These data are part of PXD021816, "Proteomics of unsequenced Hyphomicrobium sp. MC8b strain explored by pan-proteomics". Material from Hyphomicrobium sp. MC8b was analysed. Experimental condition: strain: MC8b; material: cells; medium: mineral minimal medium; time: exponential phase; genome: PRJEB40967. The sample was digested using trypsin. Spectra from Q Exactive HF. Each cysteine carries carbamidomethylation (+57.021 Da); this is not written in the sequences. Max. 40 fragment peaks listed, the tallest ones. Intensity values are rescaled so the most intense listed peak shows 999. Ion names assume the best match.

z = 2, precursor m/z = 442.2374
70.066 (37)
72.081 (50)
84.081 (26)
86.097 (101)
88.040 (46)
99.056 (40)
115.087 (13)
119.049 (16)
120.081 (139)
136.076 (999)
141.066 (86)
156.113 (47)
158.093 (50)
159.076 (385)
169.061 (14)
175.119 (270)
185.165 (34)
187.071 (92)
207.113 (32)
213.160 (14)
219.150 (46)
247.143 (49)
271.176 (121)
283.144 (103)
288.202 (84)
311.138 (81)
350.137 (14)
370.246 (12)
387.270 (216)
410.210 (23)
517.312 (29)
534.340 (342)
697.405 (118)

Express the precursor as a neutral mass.
That works out to 882.460 Da: (m/z − 1.00728) × 2.

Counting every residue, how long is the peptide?
Its length is 7 residues.

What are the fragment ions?
175.12 [y1 +R], 288.20 [y2 +I], 387.27 [y3 +V], 534.34 [y4 +F], 697.41 [y5 +Y], 187.07 [b2 +DA], 350.14 [b3 +Y], 158.09 [y1-NH3], 271.18 [y2-NH3], 370.25 [y3-NH3], 517.31 [y4-NH3], 169.06 [b2-H2O], 88.04 [a1], 159.08 [a2], 185.17 [internal VI-CO], 213.16 [internal VI], 219.15 [internal FV-CO], 247.14 [internal FV], 283.14 [internal YF-CO], 311.14 [internal YF], 410.21 [internal YFV], 72.08 [imm(V)], 86.10 [imm(L/I)], 120.08 [imm(F)], 136.08 [imm(Y)]

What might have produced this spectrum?
DAYFVIR
Reliability: confident
Alternatives: none

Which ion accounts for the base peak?
Peak m/z 136.076 -> imm(Y): the immonium ion of tyrosine.

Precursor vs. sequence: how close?
Expected m/z 442.2373; deviation +0.3 ppm.

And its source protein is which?
Glucoamylase (Glucan-1,4-alpha-glucosidase), GH15 family (SAMN04488557_1677, A0A1I7NDM0, Hyphomicrobium facile), residues 274 to 280; it is shared, with other genes numbering 1.